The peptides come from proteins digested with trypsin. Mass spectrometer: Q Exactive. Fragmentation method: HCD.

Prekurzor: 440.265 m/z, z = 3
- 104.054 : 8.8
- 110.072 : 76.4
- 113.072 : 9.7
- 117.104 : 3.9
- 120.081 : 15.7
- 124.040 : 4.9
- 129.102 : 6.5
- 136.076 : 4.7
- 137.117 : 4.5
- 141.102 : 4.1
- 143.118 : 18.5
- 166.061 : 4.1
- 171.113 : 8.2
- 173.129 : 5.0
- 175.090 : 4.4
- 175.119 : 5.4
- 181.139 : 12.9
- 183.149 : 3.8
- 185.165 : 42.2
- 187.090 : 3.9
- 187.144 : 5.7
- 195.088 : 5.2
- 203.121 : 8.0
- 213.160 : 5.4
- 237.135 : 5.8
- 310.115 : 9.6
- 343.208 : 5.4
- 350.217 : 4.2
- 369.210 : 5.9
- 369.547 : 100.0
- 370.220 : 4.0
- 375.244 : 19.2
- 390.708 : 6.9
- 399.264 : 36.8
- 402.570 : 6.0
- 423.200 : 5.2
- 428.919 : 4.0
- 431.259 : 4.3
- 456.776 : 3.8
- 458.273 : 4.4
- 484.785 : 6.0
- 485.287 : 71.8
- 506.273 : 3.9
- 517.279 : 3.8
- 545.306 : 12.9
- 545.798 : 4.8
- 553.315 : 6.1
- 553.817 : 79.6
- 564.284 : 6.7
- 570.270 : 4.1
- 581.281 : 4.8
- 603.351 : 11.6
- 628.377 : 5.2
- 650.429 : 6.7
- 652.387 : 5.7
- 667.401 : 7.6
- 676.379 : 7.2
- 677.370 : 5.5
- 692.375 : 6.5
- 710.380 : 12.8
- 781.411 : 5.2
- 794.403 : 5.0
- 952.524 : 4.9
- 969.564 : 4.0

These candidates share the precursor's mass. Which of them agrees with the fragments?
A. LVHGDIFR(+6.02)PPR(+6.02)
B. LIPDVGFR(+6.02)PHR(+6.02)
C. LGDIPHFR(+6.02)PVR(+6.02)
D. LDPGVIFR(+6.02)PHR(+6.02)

A = LVHGDIFR(+6.02)PPR(+6.02). Matching b and y ions: 10 for A, 2 for B, 4 for C and 2 for D.

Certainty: 99%
Annotated peaks: y(9)+++ at 369.547, y(9)++ at 553.817, Imm-H at 110.072, y(8)++ at 485.287, a(2) at 185.165, y(6)++ at 399.264, y(3) at 375.244, Imm-F at 120.081, y(1) at 181.139, y(9)-NH3++ at 545.306, y(10)++ at 603.351, int. HGD at 310.115, y(5)-NH3 at 667.401, y(10)+++ at 402.570, int. VH at 237.135, b(2) at 213.160, int. HGDI at 423.200, int. HG at 195.088, b(3) at 350.217, y(8) at 969.564, y(7)++ at 456.776